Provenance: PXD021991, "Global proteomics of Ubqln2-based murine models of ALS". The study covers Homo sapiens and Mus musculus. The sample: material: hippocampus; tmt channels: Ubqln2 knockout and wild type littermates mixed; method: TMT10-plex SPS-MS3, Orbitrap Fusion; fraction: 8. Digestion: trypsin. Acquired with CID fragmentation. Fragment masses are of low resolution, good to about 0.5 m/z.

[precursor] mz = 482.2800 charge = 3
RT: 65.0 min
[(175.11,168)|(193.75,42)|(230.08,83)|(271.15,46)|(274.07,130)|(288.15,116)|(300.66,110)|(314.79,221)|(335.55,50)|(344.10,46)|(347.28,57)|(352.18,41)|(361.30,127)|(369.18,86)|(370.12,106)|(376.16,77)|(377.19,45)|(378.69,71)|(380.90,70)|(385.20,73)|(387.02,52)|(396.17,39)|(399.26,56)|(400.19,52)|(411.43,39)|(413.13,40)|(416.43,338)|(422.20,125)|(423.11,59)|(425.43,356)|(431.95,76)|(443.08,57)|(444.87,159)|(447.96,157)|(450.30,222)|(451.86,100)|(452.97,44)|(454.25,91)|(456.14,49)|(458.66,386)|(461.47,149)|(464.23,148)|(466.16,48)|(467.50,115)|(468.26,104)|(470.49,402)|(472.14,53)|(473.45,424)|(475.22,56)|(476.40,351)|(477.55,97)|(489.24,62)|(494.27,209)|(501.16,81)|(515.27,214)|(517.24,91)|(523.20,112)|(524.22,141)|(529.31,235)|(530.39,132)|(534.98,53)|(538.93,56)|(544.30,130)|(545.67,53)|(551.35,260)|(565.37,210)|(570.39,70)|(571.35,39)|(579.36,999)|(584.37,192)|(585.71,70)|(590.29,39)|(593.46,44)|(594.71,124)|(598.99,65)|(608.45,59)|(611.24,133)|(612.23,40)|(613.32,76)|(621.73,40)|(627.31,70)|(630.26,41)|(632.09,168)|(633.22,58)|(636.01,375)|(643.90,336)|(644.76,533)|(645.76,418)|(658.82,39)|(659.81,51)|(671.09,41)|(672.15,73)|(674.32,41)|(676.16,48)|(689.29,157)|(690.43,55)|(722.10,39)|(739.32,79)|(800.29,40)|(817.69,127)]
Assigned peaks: 175.11 y1 +R, 288.15 y2 +L, 416.43 y3 +Q, 529.31 y4 +L, 689.29 y5 +C(cam), 473.45 y7²⁺ +EQ, 314.79 b3²⁺ +(tmt)-RLE, 458.66 b5²⁺ +QC(cam), 515.27 b6²⁺ +L, 579.36 b7²⁺ +Q, 636.01 b8²⁺ +L, 476.40 p-H2O³⁺, 690.43 y5 iso1
Leading candidate: (tmt)-RLEQC(cam)LQLR (almost certain)
Modified residues: a TMT 6/10/11-plex tag on the N-terminus and carbamidomethylation on C5; Calculated monoisotopic mass: 1443.8183 Da; Precursor error: -0.1 ppm